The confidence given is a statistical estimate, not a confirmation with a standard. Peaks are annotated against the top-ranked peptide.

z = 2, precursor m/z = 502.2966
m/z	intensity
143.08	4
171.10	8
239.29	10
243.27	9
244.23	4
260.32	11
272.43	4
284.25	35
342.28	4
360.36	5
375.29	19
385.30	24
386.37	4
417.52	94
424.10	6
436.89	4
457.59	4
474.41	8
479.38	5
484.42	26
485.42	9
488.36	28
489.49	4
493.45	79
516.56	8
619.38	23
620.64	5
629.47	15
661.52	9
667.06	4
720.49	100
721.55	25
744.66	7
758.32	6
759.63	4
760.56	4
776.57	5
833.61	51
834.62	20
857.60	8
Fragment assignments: 260.32 (y2 +LK), 375.29 (y3 +D), 488.36 (y4 +L), 619.38 (y5 +M), 720.49 (y6 +T), 833.61 (y7 +I), 417.52 (y7^2), 171.10 (b2 +GL), 284.25 (b3 +I), 385.30 (b4 +T), 629.47 (b6 +ML), 857.60 (b8 +DL), 243.27 (y2-NH3), 143.08 (a2), 493.45 (precursor-H2O^2), 386.37 (b4 isotope), 489.49 (y4 isotope), 721.55 (y6 isotope), 834.62 (y7 isotope)
Proposed peptide: GLITMLDLK (0.99)
Modified residues: none; Precursor mass error: +0.3 ppm; Backbone bonds with an ion: 7 of 8; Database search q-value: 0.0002; Residues whose order the peaks leave open: G1-L2

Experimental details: Species listed for the study: Bathymodiolus thermophilus and Bathymodiolus azoricus. Experimental condition: material: gill tissue. The proteins had been digested by trypsin. Fragment tolerance: 0.5 m/z.